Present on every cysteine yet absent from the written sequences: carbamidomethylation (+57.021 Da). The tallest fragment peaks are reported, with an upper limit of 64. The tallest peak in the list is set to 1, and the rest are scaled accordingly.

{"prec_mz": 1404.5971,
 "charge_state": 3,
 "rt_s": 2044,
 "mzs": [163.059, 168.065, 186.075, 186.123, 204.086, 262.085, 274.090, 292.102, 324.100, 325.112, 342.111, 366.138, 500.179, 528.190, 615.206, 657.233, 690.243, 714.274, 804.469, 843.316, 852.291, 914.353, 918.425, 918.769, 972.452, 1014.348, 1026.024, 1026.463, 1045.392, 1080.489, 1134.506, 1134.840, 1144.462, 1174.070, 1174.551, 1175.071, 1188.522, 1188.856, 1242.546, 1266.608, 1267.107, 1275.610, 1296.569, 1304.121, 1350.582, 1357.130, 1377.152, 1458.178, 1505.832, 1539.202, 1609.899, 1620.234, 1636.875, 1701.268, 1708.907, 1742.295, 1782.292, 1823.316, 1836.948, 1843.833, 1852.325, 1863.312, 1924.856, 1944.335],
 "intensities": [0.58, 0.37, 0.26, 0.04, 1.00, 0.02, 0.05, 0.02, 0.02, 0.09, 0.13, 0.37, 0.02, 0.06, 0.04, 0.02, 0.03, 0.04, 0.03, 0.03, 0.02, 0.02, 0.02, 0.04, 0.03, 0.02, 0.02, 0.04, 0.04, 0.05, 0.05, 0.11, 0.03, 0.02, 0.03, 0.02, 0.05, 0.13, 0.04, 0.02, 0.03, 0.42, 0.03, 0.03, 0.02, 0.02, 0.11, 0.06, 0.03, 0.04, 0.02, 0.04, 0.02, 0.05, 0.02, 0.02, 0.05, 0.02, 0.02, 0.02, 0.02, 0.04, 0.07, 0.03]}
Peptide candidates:
1. LAGKPTHVNVSVVMAEVDGTCY with an N-glycan of about 1865 Da, composition not settled, fairly high, 90%
Observed mass: 4210.769 Da
Labelled peaks: 168.065 (oxonium HexNAc-2H2O), 186.075 (oxonium HexNAc-H2O), 186.123 (int(GK)), 204.086 (oxonium HexNAc), 262.085 (int(TC)), 324.100 (y2-H2O), 342.111 (y2), 366.138 (oxonium HexHexNAc), 500.179 (y4), 528.190 (oxonium Hex2HexNAc), 615.206 (y5), 714.274 (y6), 804.469 (b8), 843.316 (y7), 914.353 (y8), 972.452 (Y3³⁺), 1026.463 (Y4³⁺), 1045.392 (y9), 1080.489 (Y5³⁺), 1144.462 (y10), 1174.070 (Y0²⁺), 1275.610 (Y1²⁺), 1377.152 (Y2²⁺), 1458.178 (Y3²⁺), 1539.202 (Y4²⁺), 1620.234 (Y5²⁺)

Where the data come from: Proteins were cut into peptides with trypsin. Fragmented by HCD.